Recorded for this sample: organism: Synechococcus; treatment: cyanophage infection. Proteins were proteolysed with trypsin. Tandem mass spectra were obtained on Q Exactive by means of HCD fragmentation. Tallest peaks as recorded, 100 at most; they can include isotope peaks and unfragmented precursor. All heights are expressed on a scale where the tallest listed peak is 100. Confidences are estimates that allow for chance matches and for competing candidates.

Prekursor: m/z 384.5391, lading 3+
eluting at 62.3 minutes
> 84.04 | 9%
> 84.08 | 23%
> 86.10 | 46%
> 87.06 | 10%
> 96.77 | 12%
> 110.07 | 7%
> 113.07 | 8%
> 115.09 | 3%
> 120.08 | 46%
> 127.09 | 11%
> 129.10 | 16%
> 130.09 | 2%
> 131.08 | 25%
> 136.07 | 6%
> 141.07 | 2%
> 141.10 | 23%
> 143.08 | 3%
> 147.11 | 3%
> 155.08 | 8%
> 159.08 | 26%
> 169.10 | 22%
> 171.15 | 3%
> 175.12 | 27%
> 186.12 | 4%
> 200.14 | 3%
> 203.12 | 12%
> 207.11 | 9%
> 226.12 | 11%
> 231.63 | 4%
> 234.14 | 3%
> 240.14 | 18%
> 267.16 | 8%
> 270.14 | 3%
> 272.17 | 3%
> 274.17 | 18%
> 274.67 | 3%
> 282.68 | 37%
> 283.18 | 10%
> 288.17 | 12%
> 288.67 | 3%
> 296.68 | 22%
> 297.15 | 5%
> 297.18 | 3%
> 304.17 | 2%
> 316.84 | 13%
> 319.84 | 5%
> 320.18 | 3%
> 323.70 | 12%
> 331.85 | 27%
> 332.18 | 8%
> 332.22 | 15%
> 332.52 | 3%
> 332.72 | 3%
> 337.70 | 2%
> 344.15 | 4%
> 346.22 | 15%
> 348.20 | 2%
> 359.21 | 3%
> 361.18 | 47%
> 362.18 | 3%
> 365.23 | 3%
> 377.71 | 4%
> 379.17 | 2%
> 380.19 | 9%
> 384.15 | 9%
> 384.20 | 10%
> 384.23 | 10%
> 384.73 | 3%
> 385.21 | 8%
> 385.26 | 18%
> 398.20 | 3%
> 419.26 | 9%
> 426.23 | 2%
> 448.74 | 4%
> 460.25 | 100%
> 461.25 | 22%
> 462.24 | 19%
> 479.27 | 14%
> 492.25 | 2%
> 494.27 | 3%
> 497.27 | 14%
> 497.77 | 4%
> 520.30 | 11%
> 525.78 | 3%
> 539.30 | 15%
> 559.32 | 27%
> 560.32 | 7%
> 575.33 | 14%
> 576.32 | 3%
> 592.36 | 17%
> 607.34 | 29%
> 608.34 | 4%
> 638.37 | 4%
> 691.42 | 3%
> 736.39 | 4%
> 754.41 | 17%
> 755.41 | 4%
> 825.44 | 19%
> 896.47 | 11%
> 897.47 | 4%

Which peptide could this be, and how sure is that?
TGPAAFSTK[+57.0215]SK (0.90)

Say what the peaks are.
imm K-NH3 at 84.08; imm F at 120.08; y1-H2O+ at 129.10; y1-NH3+ at 130.09; a2+ at 131.08; b2-H2O+ at 141.07; y1+ at 147.11; b2+ at 159.08; int GPA at 226.12; y2+ at 234.14; int GPAA at 297.15; y5++ at 304.17; y9+++ at 331.85; y9+++ isotope at 332.18; y9+++ 2nd isotope at 332.52; y6++ at 377.71; b5-H2O+ at 380.19; b5+ at 398.20; y3+ at 419.26; y8++ at 448.74; y9++ at 497.27; y9++ isotope at 497.77; y4+ at 520.30; y10++ at 525.78; y5+ at 607.34; y5+ isotope at 608.34; y6-H2O+ at 736.39; y6+ at 754.41; y6+ isotope at 755.41; y7+ at 825.44; y8+ at 896.47; y8+ isotope at 897.47